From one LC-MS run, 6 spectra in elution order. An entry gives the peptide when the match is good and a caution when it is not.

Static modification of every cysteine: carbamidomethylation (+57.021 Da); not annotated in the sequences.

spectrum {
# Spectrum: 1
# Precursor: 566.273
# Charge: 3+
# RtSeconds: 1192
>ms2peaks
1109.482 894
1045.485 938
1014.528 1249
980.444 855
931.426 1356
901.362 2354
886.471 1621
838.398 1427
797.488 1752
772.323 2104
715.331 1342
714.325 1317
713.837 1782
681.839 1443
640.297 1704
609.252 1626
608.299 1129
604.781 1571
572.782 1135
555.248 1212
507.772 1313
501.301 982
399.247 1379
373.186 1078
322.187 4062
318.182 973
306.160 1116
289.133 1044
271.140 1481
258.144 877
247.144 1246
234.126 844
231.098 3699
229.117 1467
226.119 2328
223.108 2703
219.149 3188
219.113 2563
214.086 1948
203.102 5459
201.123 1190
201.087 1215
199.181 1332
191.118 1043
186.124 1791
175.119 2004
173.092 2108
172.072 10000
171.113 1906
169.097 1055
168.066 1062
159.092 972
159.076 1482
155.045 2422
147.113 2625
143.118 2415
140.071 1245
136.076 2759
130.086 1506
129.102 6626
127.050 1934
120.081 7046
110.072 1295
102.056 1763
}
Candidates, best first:
#1 GNVFAVEAENREM(+15.99)SK - 0.99
Cleavages seen: 7 of 14; Organism: Homo sapiens
Fragment matches:
* 172.072 = b2
* 120.081 = immonium F
* 129.102 = y1-H2O
* 147.113 = y1
* 155.045 = b2-NH3
* 713.837 = y12²⁺
* 102.056 = immonium E
* 640.297 = y11²⁺
* 604.781 = y10²⁺
* 130.086 = y1-NH3
* 271.140 = b3
* 681.839 = y12-CH4SO²⁺
* 555.248 = y9²⁺
* 572.782 = y10-CH4SO²⁺
* 608.299 = y11-CH4SO²⁺
* 318.182 = int. VFA
* 1045.485 = y9-CH4SO
* 1109.482 = y9
* 980.444 = y8

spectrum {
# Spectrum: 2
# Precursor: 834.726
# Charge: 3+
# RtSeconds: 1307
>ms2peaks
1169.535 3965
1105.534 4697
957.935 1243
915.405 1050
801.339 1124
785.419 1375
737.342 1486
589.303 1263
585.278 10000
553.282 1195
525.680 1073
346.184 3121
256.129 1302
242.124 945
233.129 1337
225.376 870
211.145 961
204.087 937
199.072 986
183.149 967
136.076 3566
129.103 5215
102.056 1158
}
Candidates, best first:
#1 IPYQSPVSSSESAPGTIM(+15.99)NGHGGGR - 0.90
Cleavages seen: 7 of 24; Organism: Homo sapiens
Fragment matches:
* 585.278 = y12²⁺
* 1169.535 = y12
* 136.076 = immonium Y
* 346.184 = y4
* 737.342 = y8-CH4SO
* 785.419 = b7
* 256.129 = int. SAP
* 589.303 = b5
* 553.282 = y12-CH4SO²⁺
* 102.056 = immonium E
* 801.339 = y8
* 183.149 = a2
* 211.145 = b2
* 242.124 = y5²⁺

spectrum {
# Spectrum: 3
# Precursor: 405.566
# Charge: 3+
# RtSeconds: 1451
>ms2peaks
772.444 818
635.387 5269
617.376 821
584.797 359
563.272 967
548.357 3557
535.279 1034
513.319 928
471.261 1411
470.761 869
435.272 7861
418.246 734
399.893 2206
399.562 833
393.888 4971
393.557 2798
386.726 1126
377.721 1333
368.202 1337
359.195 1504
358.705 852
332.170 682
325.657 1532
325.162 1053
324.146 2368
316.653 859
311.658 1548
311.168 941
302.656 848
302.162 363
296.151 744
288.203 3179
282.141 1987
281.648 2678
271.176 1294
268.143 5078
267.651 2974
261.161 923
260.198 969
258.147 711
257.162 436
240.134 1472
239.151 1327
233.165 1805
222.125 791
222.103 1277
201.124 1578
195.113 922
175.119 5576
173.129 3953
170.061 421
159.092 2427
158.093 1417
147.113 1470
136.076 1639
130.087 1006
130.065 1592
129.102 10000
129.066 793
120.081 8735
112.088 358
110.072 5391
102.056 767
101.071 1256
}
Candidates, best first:
#1 QKWHSLFLR - 0.99
Cleavages seen: 7 of 8; Organism: Homo sapiens
Fragment matches:
* 120.081 = b2-H2O²⁺
* 435.272 = y3
* 175.119 = y1
* 110.072 = immonium H
* 635.387 = y5
* 173.129 = int. SL-CO
* 548.357 = y4
* 288.203 = y2
* 281.648 = b4-H2O²⁺
* 159.092 = immonium W
* 324.146 = int. WH
* 399.893 = precursor-NH3³⁺
* 282.141 = b4-NH3²⁺
* 233.165 = int. LF-CO
* 201.124 = int. SL
* 325.657 = b5-NH3²⁺
* 240.134 = b2-NH3
* 158.093 = y1-NH3
* 377.721 = y6-H2O²⁺
* 239.151 = b2-H2O
* 271.176 = y2-NH3
* 101.071 = a1
* 386.726 = y6²⁺
* 325.162 = b5-H2O²⁺
* 563.272 = b4-NH3
* 261.161 = int. LF
* 470.761 = y7-H2O²⁺
* 399.562 = precursor-H2O³⁺
* 617.376 = y5-H2O
* 772.444 = y6
* 222.125 = b3²⁺
* 296.151 = int. WH-CO
* 418.246 = y3-NH3
* 257.162 = b2
* 112.088 = immonium R-NH3

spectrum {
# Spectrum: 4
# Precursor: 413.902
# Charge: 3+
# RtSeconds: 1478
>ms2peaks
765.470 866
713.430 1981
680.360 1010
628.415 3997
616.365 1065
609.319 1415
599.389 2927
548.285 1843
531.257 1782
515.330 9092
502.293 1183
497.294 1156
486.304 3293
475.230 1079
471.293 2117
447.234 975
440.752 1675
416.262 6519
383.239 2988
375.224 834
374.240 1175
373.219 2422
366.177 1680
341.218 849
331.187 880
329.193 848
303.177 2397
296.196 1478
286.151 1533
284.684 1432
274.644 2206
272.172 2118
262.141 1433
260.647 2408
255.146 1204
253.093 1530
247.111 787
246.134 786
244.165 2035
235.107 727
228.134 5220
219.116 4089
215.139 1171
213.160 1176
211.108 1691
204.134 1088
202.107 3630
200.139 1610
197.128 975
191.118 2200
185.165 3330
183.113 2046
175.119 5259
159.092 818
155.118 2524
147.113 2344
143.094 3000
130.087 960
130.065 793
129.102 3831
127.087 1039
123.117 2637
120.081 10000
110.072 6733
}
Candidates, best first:
#1 M(+15.99)VLDHLVIQR - 0.99
Cleavages seen: 8 of 9
Fragment matches:
* 515.330 = y4
* 110.072 = immonium H
* 416.262 = y3
* 175.119 = y1
* 219.116 = a2
* 628.415 = y5
* 383.239 = y6²⁺
* 303.177 = y2
* 183.113 = b2-CH4SO
* 548.285 = b5-CH4SO
* 366.177 = int. LDH
* 440.752 = y7²⁺
* 286.151 = y2-NH3
* 296.196 = b3-CH4SO
* 497.294 = y8²⁺
* 765.470 = y6
* 341.218 = int. VIQ
* 247.111 = b2

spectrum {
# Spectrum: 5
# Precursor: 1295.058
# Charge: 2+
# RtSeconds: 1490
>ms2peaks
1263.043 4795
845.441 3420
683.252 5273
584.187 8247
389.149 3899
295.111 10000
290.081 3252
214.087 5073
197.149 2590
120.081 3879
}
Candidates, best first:
#1 FM(+15.99)CEVQVEGYNYTGM(+15.99)GNSTNKK - 0.60
Fragment matches:
* 295.111 = b2
* 584.187 = b4
* 683.252 = b5
* 389.149 = int. CEV
* 120.081 = immonium F
* 290.081 = int. CE

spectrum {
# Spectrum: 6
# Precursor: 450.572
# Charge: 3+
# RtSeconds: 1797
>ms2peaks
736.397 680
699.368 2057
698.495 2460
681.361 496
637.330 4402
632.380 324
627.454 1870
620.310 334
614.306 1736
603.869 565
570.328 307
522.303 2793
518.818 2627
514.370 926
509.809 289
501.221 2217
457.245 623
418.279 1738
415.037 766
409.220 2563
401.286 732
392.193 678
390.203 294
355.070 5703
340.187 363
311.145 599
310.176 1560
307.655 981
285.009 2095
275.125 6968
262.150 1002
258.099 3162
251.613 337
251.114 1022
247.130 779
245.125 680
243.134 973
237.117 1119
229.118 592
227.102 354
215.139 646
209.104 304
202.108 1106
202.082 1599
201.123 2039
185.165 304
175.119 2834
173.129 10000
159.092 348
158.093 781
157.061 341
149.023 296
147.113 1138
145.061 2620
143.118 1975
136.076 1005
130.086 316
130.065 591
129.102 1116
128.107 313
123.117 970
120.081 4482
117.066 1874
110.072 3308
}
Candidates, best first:
#1 HHPELVDLFSR - 0.99
Cleavages seen: 8 of 10; Organism: Homo sapiens
Fragment matches:
* 275.125 = b2
* 120.081 = immonium F
* 637.330 = y5
* 110.072 = immonium H
* 175.119 = y1
* 522.303 = y4
* 409.220 = y3
* 501.221 = b4
* 614.306 = b5
* 251.114 = b4²⁺
* 262.150 = y2
* 307.655 = b5²⁺
* 158.093 = y1-NH3
* 247.130 = a2
* 245.125 = y2-NH3
* 736.397 = y6
* 392.193 = y3-NH3
* 340.187 = int. PEL
* 620.310 = y5-NH3
Likely co-fragmented peptide: SGGLGGSHALLLLR/3 at m/z 450.93, with b2 145.061, b3 202.082, y3 401.286, y4 514.370, y5 627.454, y6 698.495

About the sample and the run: Material from Homo sapiens was analysed. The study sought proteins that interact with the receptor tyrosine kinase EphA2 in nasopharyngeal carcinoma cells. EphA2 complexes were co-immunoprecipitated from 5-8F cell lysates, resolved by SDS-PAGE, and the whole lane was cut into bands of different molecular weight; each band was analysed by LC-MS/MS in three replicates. NP-40 lysates of 5-8F cells; anti-EphA2 co-immunoprecipitation with Protein G-Sepharose; SDS-PAGE with Coomassie staining; gel bands excised and in-gel trypsin digested; nanoLC-MS/MS on Q Exactive; Mascot search against Swiss-Prot human. The digest was prepared with trypsin. Instrument used: Q Exactive. Fragmentation used: HCD.